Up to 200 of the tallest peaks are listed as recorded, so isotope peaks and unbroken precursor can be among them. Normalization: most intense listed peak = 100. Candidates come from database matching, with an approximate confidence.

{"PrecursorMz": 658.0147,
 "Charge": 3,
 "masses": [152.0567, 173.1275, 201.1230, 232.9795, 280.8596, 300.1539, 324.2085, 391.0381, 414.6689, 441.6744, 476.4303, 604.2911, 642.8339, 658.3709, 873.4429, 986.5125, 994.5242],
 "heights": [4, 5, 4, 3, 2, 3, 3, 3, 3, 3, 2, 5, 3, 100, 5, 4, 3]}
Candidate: VRM[Oxidation]NVLADALNAINNAEK
Match probability: 0.60
Measured neutral mass: 1971.022 Da
Peak annotations:
- b5-NH3^2, 300.1539
- b12^2, 642.8339
- y8, 873.4429
- b9, 986.5125

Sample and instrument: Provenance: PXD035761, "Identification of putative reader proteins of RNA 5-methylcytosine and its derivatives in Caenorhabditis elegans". Derived from Caenorhabditis elegans. The sample: material: whole worm lysate, RNA bait pulldown; time: gravid adult; medium: NGM plates with E. coli HB101. Peptides were generated by digestion with trypsin. Spectrometer: Q Exactive. Multiply charged fragments may be listed at their singly charged m/z, since the data were charge-deconvoluted.